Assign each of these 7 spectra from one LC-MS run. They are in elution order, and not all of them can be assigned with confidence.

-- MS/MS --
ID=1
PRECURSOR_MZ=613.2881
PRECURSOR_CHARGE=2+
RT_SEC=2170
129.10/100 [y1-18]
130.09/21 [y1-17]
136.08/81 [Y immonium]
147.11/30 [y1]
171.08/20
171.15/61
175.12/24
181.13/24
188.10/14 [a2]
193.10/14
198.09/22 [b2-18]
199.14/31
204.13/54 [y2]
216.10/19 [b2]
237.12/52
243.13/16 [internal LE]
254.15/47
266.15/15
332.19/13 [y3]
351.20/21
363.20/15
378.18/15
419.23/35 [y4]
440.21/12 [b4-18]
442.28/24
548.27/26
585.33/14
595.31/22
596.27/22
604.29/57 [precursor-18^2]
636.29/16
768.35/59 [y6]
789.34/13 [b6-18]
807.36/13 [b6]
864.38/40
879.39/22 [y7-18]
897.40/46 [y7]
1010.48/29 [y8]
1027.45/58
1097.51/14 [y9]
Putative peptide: QSLEYE(cam)SQGK (0.55)

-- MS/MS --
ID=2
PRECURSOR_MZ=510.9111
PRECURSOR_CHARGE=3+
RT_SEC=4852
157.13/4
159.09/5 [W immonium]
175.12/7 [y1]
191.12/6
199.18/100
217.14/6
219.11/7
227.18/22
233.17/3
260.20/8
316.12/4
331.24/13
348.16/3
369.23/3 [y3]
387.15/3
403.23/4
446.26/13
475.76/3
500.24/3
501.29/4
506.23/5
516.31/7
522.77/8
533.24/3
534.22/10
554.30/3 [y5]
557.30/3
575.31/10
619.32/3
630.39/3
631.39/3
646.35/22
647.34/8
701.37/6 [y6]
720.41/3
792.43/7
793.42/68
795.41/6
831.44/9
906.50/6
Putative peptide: MNWM(ox)LHFGQPPR picked at isotope +1 (0.30); else M(ox)NWMLHFGQPPR picked at isotope +1 (0.05)
The fragments leave the site open.

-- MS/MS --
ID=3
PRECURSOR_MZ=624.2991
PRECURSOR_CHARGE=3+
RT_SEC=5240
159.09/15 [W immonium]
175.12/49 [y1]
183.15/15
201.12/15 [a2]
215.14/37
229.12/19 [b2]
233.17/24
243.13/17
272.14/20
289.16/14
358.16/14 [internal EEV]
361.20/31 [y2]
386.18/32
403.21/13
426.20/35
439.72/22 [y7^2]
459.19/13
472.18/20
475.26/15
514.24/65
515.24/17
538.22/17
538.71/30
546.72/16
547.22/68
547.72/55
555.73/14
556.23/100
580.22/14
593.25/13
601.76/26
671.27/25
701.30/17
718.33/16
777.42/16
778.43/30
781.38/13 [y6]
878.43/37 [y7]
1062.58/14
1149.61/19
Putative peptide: EVIEEVMYPPHADWR (0.55); else ELVEEVMYPPHADWR (0.20)
The evidence is split between these peptides.

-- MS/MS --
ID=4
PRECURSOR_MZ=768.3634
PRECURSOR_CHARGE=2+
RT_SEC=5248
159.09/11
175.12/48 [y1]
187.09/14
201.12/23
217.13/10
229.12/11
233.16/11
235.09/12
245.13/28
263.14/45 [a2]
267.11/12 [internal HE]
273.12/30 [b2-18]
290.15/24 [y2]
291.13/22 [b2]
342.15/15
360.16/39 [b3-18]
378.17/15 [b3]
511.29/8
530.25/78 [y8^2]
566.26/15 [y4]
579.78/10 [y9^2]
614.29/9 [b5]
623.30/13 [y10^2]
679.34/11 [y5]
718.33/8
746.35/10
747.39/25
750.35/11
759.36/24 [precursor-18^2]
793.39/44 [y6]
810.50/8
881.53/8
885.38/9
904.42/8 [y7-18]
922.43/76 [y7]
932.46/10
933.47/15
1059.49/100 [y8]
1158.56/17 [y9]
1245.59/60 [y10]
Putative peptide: (ac)-TFSVHENLFEDR (0.85)
Molecular formula: C68H98N18O23

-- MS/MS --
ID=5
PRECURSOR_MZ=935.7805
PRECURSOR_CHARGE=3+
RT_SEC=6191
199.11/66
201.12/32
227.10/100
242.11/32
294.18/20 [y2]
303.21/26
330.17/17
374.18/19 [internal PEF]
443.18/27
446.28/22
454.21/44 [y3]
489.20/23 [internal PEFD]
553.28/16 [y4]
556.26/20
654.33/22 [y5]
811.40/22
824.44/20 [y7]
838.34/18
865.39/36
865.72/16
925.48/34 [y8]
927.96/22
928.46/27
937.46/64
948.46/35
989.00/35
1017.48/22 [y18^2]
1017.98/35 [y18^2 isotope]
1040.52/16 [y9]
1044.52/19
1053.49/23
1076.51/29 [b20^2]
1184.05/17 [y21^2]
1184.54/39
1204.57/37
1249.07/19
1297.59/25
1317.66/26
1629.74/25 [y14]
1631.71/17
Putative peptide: VLPEFDAPAHVGEGW(diox)QDTGLTVC(cam)FK (0.35)

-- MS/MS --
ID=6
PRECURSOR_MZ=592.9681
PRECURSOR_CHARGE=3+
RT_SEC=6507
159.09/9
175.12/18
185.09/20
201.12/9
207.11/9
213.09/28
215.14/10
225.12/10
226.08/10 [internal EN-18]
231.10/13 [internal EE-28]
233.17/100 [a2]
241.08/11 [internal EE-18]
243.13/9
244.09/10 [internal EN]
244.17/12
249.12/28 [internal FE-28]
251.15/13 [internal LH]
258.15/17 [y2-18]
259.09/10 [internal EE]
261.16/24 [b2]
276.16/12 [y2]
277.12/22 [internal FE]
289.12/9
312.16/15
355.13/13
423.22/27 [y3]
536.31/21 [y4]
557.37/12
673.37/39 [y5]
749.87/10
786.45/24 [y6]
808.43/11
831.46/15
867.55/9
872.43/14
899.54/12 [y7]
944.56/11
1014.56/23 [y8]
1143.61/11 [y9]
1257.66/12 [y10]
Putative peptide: LFEENEDLLHLFEK picked at isotope +1 (0.99)
Molecular formula: C82H122N18O26

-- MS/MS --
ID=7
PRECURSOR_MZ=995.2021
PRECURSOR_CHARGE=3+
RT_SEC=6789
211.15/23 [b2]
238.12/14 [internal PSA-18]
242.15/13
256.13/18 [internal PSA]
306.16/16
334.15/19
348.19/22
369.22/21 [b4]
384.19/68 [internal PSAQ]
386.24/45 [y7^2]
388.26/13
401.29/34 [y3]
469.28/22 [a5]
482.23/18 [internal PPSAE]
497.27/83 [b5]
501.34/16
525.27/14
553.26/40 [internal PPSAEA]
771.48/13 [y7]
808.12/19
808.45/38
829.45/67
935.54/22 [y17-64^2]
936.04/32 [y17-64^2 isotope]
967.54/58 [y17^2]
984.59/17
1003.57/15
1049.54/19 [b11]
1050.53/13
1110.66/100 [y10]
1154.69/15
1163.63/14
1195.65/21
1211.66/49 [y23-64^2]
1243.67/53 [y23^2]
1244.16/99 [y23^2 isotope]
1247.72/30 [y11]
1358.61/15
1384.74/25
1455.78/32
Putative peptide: LPSAQPPSAEAPPVFM(ox)VHPIEGVVDLLR picked at isotope +1 (0.85)
Molecular formula: C136H216N34O39S

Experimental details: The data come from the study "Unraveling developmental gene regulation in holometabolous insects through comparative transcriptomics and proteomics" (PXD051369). The sample was sourced from Bombyx mori. Conditions of this sample: material: whole animal; time: pupa, day 3 post-pupation; stage: pupa. Proteins were subjected to digestion with trypsin. Instrument: Orbitrap Exploris 480, HCD.